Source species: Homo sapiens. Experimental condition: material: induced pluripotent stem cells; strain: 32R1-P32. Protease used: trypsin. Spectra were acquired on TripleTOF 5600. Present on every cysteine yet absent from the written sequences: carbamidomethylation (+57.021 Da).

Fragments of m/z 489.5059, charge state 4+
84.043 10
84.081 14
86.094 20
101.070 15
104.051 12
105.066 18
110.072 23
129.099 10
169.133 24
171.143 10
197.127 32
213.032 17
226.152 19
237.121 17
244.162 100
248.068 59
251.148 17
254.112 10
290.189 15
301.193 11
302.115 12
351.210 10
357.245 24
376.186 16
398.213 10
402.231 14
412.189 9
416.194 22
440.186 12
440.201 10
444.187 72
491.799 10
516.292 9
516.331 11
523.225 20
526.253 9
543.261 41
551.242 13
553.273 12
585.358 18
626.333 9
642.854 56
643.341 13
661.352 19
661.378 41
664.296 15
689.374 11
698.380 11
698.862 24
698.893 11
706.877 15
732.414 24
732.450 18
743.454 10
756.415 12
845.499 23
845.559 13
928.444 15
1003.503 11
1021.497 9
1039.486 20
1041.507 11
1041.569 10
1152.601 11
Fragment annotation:
84.04,imm Q-NH3
84.08,imm K-NH3
86.09,imm L/I
101.07,imm Q
110.07,imm H
226.15,y(2)-H2O
244.16,y(2)
248.07,b(2)
357.25,y(3)
376.19,internal FLD
398.21,internal HLF
416.19,a(4)
440.19,internal SSQH
444.19,b(4)
543.26,b(5)
585.36,y(5)
642.85,y(11)++
698.38,y(12)-NH3++
706.88,y(12)++
732.41,y(6)
756.42,y(13)++
845.50,y(7)
Sequence: SCPVVQSSQHLFLDLPK
ID confidence: 0.99
Precursor error: -1.9 ppm
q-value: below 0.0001
Protein's organism: Homo sapiens